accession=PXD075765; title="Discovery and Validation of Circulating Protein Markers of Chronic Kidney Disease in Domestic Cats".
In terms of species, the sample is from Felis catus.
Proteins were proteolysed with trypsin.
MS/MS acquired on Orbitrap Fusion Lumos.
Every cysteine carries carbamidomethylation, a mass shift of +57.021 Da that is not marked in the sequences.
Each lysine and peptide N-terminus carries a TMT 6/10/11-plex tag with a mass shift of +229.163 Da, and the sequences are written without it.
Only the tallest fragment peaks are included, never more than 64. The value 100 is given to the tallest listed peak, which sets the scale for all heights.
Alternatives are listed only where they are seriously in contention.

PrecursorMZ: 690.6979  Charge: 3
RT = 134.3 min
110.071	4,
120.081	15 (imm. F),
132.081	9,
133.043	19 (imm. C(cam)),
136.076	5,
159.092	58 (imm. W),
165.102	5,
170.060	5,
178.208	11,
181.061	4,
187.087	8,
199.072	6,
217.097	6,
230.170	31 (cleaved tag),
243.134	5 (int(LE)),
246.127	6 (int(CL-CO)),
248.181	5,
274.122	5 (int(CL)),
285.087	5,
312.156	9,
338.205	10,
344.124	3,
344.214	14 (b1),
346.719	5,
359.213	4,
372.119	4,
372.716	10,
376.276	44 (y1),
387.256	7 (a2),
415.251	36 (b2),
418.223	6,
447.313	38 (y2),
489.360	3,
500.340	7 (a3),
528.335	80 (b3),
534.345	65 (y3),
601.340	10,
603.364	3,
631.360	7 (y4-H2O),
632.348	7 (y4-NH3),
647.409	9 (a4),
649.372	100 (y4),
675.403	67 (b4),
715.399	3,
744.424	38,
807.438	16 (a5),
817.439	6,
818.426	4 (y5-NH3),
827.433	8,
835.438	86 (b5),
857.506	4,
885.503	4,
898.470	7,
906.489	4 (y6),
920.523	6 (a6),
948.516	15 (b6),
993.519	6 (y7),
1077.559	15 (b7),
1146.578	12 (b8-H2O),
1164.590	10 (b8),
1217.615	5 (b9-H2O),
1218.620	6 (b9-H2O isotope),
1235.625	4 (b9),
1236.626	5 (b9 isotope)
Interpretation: NALFCLESAWN(+0.98)SAK
Confidence in the match: secure
Mods: deamidation on N11 | Molecular formula: C87[13C]8H146N20[15N]2O27S | Monoisotopic mass: 2069.0658 Da | Share of listed intensity explained: 79% | Protein: Alpha-2-macroglobulin (A2M, A0ABI7YCN6) | Species: Felis catus | Measured neutral mass: 2069.072 Da